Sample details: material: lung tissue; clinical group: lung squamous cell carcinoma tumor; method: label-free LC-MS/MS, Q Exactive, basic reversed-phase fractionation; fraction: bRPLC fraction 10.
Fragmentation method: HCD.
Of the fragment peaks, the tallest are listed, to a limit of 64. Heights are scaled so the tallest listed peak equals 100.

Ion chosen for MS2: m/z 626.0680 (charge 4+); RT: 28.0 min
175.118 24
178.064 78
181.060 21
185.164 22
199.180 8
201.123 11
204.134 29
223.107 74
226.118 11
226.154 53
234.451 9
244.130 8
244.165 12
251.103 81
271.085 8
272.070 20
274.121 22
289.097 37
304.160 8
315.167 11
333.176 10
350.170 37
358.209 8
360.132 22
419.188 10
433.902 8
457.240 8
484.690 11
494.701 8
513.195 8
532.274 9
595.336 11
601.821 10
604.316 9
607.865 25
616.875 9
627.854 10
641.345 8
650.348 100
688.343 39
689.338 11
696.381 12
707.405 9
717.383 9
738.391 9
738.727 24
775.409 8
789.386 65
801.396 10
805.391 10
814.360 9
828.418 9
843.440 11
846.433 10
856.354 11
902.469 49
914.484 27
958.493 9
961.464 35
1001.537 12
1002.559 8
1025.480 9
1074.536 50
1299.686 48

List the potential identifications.
C[Carbamidomethyl]QAADKAAC[Carbamidomethyl]LLPKLDELRDEGK
Confidence in the match: 99%

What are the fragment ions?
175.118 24 none
178.064 78 none
181.060 21 none
185.164 22 none
199.180 8 none
201.123 11 none
204.134 29 y2
223.107 74 none
226.118 11 none
226.154 53 none
234.451 9 none
244.130 8 none
244.165 12 none
251.103 81 none
271.085 8 b2-H2O
272.070 20 b2-NH3
274.121 22 none
289.097 37 b2
304.160 8 none
315.167 11 y3-H2O
333.176 10 y3
350.170 37 none
358.209 8 none
360.132 22 b3
419.188 10 none
433.902 8 y11(3+)
457.240 8 none
484.690 11 none
494.701 8 none
513.195 8 none
532.274 9 none
595.336 11 none
601.821 10 y10(2+)
604.316 9 none
607.865 25 none
616.875 9 none
627.854 10 none
641.345 8 y11-H2O(2+)
650.348 100 y11(2+)
688.343 39 none
689.338 11 none
696.381 12 none
707.405 9 none
717.383 9 y6
738.391 9 y20(3+)
738.727 24 none
775.409 8 none
789.386 65 none
801.396 10 none
805.391 10 none
814.360 9 none
828.418 9 b15(2+)
843.440 11 y14(2+)
846.433 10 y7
856.354 11 none
902.469 49 none
914.484 27 y16(2+)
958.493 9 none
961.464 35 y8
1001.537 12 none
1002.559 8 none
1025.480 9 none
1074.536 50 y9
1299.686 48 y11